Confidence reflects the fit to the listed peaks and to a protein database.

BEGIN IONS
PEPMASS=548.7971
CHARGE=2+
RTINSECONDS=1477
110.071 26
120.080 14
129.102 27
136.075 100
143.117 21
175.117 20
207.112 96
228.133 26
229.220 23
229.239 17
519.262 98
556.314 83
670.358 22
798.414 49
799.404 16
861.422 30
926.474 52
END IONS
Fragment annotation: y1 (175.117), y5 (556.314), y6 (670.358), y8 (798.414), y10 (926.474), b3 (228.133), a2 (143.117)
Potential peptides:
1. GLGAGANPQVGR (very high, 99%)
PTMs: none; Elemental formula: C45H77N17O15; Calculated monoisotopic mass: 1095.5785 Da; Precursor error: +1.0 ppm; Intensity explained: 38%; Bond coverage: 6 of 11; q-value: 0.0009; Measured neutral mass: 1095.580 Da; Order taken from the database: G1-L2, G5-A6, P8-G11

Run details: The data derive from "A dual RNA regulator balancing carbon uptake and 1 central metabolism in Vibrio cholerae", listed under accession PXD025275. The biological material was derived from Vibrio cholerae O1 biovar El Tor str. N16961. The sample: material: cell lysate immunoprecipitate; genotype: wild type with SPA-tagged vcdP over-expression plasmid; treatment: anti-FLAG pull-down; medium: LB; time: mid-log phase. Proteolysis was carried out with trypsin. Acquired on Q Exactive Plus with HCD.